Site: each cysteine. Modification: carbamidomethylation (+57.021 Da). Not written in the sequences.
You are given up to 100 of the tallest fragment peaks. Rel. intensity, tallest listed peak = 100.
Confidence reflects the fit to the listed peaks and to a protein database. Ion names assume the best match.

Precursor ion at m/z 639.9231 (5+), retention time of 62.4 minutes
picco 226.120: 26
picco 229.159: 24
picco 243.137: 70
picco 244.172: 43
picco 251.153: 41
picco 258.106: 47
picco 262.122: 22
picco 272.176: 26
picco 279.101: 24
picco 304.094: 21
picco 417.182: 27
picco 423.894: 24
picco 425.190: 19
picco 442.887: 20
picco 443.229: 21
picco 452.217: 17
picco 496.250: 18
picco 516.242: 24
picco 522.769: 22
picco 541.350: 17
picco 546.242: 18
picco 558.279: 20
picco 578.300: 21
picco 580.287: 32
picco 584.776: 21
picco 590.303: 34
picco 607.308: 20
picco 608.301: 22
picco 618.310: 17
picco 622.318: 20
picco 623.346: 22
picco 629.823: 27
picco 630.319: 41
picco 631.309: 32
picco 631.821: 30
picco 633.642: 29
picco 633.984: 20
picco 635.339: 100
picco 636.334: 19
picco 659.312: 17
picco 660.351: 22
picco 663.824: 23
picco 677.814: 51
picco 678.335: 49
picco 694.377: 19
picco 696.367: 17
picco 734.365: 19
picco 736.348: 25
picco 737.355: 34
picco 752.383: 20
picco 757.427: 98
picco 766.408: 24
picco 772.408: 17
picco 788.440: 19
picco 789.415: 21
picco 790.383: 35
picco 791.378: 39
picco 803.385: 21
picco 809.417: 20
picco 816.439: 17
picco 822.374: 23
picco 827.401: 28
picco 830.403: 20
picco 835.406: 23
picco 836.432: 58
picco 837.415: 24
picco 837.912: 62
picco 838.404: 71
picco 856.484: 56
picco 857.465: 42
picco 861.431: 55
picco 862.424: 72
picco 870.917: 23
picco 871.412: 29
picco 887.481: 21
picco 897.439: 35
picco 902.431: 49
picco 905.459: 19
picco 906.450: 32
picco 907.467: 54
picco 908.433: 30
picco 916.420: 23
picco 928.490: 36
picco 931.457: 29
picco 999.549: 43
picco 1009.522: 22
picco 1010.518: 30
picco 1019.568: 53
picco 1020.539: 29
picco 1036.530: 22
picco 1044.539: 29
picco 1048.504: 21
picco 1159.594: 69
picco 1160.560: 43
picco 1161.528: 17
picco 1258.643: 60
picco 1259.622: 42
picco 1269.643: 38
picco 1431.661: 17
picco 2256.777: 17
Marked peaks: y11 2+ 635.339, b11 2+ 677.814, b2 251.153, y11 1269.643, y23 3+ 906.450, b15 2+ M+1 871.412, y8 931.457, y9 1044.539, b14 2+ 827.401, y2-NH3 229.159, y11 3+ 423.894, b15 2+ 870.917, y9 2+ 522.769, y10-NH3 2+ 578.300, y21 3+ 830.403, b12 2+ 734.365, b8 2+ 496.250, b24-NH3 2+ 1431.661, b11 3+ 452.217
Suggested sequence: LHNNEVFHEPHIADSWPQLQDHFSAVK
Confidence: leaning
Neutral mass: 3194.579 Da

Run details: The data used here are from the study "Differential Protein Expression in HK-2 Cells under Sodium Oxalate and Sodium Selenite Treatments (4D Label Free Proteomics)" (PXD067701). The sample is from Homo sapiens. Sample conditions: strain: HK-2; material: cells; treatment: sodium oxalate. Digestion was done with trypsin. The peptide ions were fragmented by HCD; the mass spectrometer was Q Exactive.